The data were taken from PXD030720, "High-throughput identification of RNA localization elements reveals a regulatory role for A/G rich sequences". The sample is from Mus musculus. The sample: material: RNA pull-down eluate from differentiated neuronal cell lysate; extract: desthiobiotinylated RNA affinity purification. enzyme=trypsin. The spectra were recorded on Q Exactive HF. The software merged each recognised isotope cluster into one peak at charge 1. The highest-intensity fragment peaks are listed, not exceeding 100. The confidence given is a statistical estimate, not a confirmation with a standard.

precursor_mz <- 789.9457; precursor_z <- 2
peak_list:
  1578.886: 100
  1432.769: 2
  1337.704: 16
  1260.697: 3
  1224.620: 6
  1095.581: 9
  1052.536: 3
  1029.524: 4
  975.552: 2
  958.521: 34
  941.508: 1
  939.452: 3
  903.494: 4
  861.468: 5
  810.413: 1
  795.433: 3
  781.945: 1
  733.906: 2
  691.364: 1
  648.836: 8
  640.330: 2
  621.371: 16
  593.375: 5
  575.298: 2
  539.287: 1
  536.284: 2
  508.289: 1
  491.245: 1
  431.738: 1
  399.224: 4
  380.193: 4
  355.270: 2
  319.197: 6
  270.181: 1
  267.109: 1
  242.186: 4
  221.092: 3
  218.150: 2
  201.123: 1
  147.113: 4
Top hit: IKIEHPGLSIGDTAK, probability 99%
PTMs: none; Chemical formula: C70H119N19O22; Mass error: -0.5 ppm; Organism: Mus musculus; Residues the ladder does not order: I1-K2, G7-L8, S9-I10, G11-D12
Fragment ions: 147.11 y1; 201.12 y2-17; 218.15 y2; 242.19 b2; 267.11 int. EH; 319.20 y3; 355.27 b3; 380.19 int. IEH; 491.25 y5; 508.29 int. KIEH; 539.29 y11-18^2; 593.38 a5; 621.37 b5; 691.36 y7; 861.47 y9; 958.52 y10; 1095.58 y11; 1224.62 y12; 1260.70 b12; 1337.70 y13; 1432.77 b14; 1578.89 parent